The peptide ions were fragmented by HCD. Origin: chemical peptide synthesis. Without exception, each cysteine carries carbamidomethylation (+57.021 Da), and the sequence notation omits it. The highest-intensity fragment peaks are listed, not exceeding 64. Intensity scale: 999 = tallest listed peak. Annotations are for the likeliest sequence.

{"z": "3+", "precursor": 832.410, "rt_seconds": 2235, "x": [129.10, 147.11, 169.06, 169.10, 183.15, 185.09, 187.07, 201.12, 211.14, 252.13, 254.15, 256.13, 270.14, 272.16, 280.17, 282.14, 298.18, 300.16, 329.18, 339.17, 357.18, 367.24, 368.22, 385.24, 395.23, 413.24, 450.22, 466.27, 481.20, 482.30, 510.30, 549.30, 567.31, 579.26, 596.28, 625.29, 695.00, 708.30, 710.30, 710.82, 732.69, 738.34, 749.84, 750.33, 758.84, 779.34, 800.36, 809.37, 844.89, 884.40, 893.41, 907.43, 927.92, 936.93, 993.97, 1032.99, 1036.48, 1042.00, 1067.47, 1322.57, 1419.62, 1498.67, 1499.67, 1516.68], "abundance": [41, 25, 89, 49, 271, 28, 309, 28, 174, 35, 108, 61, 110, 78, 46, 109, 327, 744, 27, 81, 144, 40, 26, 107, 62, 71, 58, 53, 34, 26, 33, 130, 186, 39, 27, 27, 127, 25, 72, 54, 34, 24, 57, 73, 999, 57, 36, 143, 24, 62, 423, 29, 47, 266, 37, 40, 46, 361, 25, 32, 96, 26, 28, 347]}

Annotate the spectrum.
y1 147.11 | y4 450.22 | y6 708.30 | y7 779.34 | y8 907.43 | y9 1036.48 | y12 1322.57 | y13 1419.62 | y14 1516.68 | y14++ 758.84 | y15++ 809.37 | y16++ 844.89 | y17++ 893.41 | y18++ 936.93 | y20++ 1042.00 | y21+++ 732.69 | b2 187.07 | b3 300.16 | b4 413.24 | b5 510.30 | y1-H2O 129.10 | y14-H2O 1498.67 | y14-H2O++ 749.84 | y14-NH3++ 750.33 | y15-H2O++ 800.36 | y17-H2O++ 884.40 | y18-H2O++ 927.92 | y20-H2O++ 1032.99 | b2-H2O 169.06 | b3-H2O 282.14 | b4-H2O 395.23 | a3 272.16 | a4 385.24 | a5 482.30 | int PA 169.10 | int LP-CO 183.15 | int SP 185.09 | int IS 201.12 | int LP 211.14 | int PPG 252.13 | int SPA 256.13 | int PAT 270.14 | int PIS-H2O 280.17 | int PIS 298.18 | int EKA 329.18 | int SPAT 357.18 | int PISPA 466.27 | int PPGND 481.20 | int PISPAT 567.31 | y14-H2O isotope 1499.67

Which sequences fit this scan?
EGLLPISPATPPGNDEKAEESSEK
Chance of being right: 99%
Alternative assignments: none